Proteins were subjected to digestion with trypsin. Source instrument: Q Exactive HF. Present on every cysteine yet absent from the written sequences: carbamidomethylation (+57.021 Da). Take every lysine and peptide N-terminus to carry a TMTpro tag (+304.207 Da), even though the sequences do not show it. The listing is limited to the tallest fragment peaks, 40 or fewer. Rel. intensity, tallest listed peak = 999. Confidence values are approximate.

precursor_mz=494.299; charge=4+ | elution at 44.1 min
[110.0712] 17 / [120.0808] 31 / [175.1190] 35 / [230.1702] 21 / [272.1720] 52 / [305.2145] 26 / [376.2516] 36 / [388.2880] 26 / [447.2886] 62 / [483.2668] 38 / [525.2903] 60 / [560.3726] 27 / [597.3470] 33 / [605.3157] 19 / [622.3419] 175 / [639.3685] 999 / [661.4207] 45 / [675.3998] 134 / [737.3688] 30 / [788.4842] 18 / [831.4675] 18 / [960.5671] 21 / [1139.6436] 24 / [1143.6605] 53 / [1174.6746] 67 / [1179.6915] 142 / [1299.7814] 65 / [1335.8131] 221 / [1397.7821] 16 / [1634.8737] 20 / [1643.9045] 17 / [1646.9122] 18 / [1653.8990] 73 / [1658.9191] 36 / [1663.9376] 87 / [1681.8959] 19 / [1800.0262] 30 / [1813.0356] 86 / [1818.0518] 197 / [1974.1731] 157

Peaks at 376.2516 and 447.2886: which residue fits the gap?
Difference 71.0370, in line with alanine (A) (residue mass 71.0371).

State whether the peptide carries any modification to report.
None to report.

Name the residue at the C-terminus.
Arginine, written R.

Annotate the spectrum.
* 639.37 = y5
* 1335.81 = b7
* 622.34 = y5-NH3
* 1974.17 = prec
* 675.40 = b4
* 1299.78 = y8
* 447.29 = b2
* 525.29 = y4-NH3
* 272.17 = y2
* 661.42 = internal DLK
* 376.25 = b1
* 175.12 = y1
* 737.37 = y6-NH3
* 560.37 = b3
* 305.21 = tag ion
* 788.48 = b5
* 1397.78 = y9-NH3

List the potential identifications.
AALDLKDPNRPR
Match probability: 99%
Other contenders: none found

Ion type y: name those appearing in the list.
y1, y2, y5 and y8.

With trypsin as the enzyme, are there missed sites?
1, after K6.

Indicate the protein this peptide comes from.
RILP-like protein 1 (Rilpl1, D3ZUQ0), residues 285 to 296.

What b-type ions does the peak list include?
b1, b2, b3, b4, b5 and b7.